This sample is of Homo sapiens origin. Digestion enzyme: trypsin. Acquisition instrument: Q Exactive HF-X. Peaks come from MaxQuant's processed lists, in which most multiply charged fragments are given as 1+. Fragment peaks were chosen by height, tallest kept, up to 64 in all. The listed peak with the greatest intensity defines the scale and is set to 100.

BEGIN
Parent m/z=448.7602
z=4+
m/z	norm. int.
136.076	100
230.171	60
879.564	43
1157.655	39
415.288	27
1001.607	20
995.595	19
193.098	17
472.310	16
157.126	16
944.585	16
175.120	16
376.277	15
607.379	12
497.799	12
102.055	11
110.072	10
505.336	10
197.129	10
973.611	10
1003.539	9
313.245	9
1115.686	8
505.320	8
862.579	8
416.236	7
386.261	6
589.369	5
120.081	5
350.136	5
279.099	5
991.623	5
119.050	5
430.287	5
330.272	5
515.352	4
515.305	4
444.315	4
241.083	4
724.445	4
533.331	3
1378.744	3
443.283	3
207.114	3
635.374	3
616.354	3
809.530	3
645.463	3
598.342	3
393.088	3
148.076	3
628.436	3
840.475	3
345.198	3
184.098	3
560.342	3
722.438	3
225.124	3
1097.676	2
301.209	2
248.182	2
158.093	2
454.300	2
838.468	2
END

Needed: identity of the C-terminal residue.
That is arginine (R).

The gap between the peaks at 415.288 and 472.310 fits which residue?
They sit 57.022 apart, and that matches glycine (G) (residue mass 57.021).

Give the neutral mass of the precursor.
Result 1791.012 Da; calc: (m/z − 1.00728) × 4.

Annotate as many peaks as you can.
175.120: y1 +R | 645.463: y3 +LK[TMT6plex] | 879.564: y5 +AY | 497.799: y6^2 +D | 1157.655: y7 +Y | 415.288: b2 +GK[TMT6plex] | 472.310: b3 +G | 635.374: b4 +Y | 158.093: y1-NH3 | 515.352: y2-NH3 | 628.436: y3-NH3 | 454.300: b3-H2O | 444.315: a3 | 607.379: a4 | 279.099: YD internal | 350.136: YDA internal | 136.076: imm Y | 230.171: tag ion

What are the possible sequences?
GK[TMT6plex]GYYDAYLK[TMT6plex]R
Assignment confidence: almost certain, 99%